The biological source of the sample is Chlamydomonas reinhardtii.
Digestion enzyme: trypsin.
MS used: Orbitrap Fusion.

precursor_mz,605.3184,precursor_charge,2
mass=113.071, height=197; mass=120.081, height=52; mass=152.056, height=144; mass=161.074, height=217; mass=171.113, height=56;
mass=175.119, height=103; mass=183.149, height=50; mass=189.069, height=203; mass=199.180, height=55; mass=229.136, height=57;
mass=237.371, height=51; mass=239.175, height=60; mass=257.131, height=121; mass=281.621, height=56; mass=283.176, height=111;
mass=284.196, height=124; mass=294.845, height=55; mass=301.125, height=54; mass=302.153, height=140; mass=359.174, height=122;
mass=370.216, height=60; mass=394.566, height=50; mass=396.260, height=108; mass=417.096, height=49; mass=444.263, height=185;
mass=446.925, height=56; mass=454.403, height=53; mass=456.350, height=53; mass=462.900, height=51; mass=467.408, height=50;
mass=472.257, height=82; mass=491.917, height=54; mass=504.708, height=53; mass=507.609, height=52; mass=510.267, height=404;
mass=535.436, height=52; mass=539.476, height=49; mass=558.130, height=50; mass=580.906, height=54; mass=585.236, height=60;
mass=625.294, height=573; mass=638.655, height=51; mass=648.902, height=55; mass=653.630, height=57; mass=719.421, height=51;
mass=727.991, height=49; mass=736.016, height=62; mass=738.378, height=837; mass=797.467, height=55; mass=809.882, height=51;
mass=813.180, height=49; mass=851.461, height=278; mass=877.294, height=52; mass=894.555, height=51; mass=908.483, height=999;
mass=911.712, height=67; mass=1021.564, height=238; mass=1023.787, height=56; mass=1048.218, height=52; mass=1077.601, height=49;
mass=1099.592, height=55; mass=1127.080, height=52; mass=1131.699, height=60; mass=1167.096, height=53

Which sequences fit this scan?
GMLGLIDYATR
Chance of being right: 99%

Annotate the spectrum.
y1 175.119 | y4 510.267 | y5 625.294 | y6 738.378 | y7 851.461 | y8 908.483 | y9 1021.564 | b2 189.069 | b3 302.153 | b4 359.174 | b5 472.257 | a2 161.074 | a5 444.263 | internal LG 171.113 | internal LGL 284.196

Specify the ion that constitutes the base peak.
The ion at m/z 908.483 is y8, corresponding to the last 8 residues (GLIDYATR), charge 1+.